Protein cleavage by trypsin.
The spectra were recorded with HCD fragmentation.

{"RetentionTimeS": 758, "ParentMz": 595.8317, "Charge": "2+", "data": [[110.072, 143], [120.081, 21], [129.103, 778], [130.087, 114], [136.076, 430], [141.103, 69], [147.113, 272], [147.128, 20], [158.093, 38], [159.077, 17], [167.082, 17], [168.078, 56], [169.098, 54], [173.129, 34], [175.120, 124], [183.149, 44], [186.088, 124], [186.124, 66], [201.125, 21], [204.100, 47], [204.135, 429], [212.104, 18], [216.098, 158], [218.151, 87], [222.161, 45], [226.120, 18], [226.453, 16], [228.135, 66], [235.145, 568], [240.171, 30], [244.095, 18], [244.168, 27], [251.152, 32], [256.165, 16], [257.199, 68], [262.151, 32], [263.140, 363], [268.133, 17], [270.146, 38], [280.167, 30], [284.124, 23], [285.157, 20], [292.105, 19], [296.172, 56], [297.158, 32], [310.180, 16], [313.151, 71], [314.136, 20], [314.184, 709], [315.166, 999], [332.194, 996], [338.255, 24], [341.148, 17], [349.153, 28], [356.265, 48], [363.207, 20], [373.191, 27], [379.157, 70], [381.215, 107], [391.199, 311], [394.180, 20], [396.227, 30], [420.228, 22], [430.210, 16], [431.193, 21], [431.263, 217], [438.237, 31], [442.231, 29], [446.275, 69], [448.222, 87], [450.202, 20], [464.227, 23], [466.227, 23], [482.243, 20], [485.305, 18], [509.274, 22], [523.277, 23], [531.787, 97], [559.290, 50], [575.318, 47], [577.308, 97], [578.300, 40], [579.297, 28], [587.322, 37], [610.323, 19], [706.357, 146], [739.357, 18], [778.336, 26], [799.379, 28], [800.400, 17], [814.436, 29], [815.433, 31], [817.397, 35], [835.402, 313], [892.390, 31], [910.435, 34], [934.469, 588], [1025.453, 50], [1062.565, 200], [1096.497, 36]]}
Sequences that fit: {"KKVEMELGTR": "99%"}
Formula: C50H91N15O16S
Theoretical neutral mass: 1189.6489 Da
Matched intensity: 18%
Backbone bonds with an ion: 7 of 9
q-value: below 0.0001
Measured neutral mass: 1189.649 Da
Annotated peaks: [(158.093, "y(1)-NH3"), (175.120, "y(1)"), (240.171, "b(2)-NH3"), (257.199, "b(2)"), (338.255, "b(3)-H2O"), (356.265, "b(3)"), (446.275, "y(4)"), (485.305, "b(4)"), (523.277, "y(9)-NH3^2"), (531.787, "y(9)^2"), (575.318, "y(5)"), (587.322, "precursor-NH3^2"), (706.357, "y(6)"), (817.397, "y(7)-H2O"), (835.402, "y(7)"), (934.469, "y(8)"), (1062.565, "y(9)")]